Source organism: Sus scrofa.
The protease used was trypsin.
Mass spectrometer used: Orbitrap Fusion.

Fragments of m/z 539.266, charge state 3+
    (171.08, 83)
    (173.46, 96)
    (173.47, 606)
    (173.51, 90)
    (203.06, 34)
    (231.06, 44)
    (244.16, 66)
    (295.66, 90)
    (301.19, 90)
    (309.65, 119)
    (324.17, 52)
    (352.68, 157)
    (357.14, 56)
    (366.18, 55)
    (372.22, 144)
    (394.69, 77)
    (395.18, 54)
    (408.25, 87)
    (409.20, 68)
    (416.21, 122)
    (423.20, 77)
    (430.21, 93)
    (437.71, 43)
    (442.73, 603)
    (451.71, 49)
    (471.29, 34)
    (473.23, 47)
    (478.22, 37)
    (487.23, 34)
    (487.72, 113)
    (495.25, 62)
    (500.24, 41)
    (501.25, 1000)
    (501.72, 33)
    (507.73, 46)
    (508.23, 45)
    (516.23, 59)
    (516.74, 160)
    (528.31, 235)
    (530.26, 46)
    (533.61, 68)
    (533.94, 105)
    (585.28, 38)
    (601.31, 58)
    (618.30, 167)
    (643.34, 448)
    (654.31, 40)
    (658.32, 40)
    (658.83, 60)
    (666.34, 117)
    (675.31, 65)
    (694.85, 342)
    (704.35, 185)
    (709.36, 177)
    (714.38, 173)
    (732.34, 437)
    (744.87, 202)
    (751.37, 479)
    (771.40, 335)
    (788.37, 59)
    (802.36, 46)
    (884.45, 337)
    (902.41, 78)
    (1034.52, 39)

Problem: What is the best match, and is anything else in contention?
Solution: GGP(ox)GSRGFP(ox)GADGVAGPK [0.90]

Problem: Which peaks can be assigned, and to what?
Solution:
| m/z | ion |
|---|---|
| 171.08 | internal GP(ox) |
| 244.16 | y2 |
| 301.19 | y3 |
| 357.14 | internal P(ox)GAD |
| 372.22 | y4 |
| 423.20 | b9^2+ |
| 442.73 | y10^2+ |
| 451.71 | b10^2+ |
| 471.29 | y5 |
| 478.22 | b11-H2O^2+ |
| 487.23 | b11^2+ |
| 501.25 | y16^3+ |
| 528.31 | y6 |
| 585.28 | b7 |
| 618.30 | internal P(ox)GSRGF |
| 643.34 | y7 |
| 666.34 | y14^2+ |
| 694.85 | y15^2+ |
| 704.35 | a8 |
| 714.38 | y8 |
| 732.34 | b8 |
| 751.37 | y16^2+ |
| 771.40 | y9 |
| 884.45 | y10 |
| 902.41 | b10 |